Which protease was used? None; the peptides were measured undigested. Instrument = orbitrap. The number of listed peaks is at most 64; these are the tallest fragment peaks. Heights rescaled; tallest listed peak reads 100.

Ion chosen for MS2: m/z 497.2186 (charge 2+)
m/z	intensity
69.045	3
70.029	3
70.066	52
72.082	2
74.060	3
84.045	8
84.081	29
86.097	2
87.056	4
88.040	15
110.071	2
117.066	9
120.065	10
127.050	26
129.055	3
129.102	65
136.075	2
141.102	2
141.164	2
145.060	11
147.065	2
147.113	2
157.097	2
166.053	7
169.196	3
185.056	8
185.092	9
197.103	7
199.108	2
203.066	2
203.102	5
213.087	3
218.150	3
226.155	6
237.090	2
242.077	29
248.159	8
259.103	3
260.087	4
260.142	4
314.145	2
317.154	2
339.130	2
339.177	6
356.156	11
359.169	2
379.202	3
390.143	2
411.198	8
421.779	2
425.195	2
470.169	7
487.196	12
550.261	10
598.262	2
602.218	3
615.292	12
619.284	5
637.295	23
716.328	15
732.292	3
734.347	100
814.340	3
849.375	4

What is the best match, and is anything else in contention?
{"GSDPSGNMKT": "very high, 99%"}

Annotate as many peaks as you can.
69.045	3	?
70.029	3	?
70.066	52	imm(P)
72.082	2	?
74.060	3	imm(T)
84.045	8	?
84.081	29	imm(K-NH3)
86.097	2	?
87.056	4	imm(N)
88.040	15	imm(D)
110.071	2	?
117.066	9	a2
120.065	10	y1
127.050	26	b2-H2O
129.055	3	?
129.102	65	?
136.075	2	?
141.102	2	?
141.164	2	?
145.060	11	b2
147.065	2	?
147.113	2	?
157.097	2	internal-PS-CO
166.053	7	?
169.196	3	?
185.056	8	internal-SD-H2O
185.092	9	internal-PS
197.103	7	?
199.108	2	?
203.066	2	internal-SD
203.102	5	?
213.087	3	internal-DP
218.150	3	?
226.155	6	?
237.090	2	?
242.077	29	b3-H2O
248.159	8	y2
259.103	3	internal-SGN
260.087	4	b3
260.142	4	internal-MK
314.145	2	?
317.154	2	?
339.130	2	b4-H2O
339.177	6	?
356.156	11	internal-PSGN
359.169	2	y7-NH3++
379.202	3	y3
390.143	2	internal-SGNM
411.198	8	?
421.779	2	?
425.195	2	y8++
470.169	7	?
487.196	12	internal-PSGNM
550.261	10	y5
598.262	2	?
602.218	3	?
615.292	12	internal-PSGNMK
619.284	5	y6-H2O
637.295	23	y6
716.328	15	?
732.292	3	?
734.347	100	y7
814.340	3	?
849.375	4	y8

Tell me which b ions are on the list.
b2 and b3.

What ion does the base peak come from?
That's y7 at m/z 734.347, in other words the last 7 residues (PSGNMKT), charge 1+.

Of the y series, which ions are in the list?
y1, y2, y3, y5, y6, y7 and y8.